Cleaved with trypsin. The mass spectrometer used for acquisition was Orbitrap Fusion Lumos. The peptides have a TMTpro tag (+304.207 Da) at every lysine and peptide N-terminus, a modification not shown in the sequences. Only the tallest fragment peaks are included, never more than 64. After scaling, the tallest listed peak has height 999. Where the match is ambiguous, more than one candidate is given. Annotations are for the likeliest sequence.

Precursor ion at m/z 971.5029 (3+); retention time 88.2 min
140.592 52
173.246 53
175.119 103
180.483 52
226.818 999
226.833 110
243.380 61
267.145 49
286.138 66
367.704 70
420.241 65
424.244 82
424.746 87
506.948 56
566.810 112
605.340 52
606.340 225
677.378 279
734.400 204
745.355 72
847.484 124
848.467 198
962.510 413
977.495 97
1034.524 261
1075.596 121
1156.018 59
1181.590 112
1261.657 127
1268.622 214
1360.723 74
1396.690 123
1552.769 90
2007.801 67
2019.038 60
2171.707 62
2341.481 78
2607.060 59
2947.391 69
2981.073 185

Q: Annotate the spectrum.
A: 175.119 [y1]; 848.467 [y7]; 977.495 [y8]; 1034.524 [y9]; 1181.590 [y10]; 1268.622 [y11]; 1396.690 [y12]; 1552.769 [y14]; 420.241 [b1]; 606.340 [b3]; 677.378 [b4]; 734.400 [b5]; 847.484 [b6]; 962.510 [b7]; 1075.596 [b8]; 1261.657 [b10]; 1360.723 [b11]; 286.138 [GLD internal]

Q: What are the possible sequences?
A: DSVAGLDLGEVGVQSFGEGNEFIIR 0.99

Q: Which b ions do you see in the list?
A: b1, b3, b4, b5, b6, b7, b8, b10 and b11.

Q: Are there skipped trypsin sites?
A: There are none.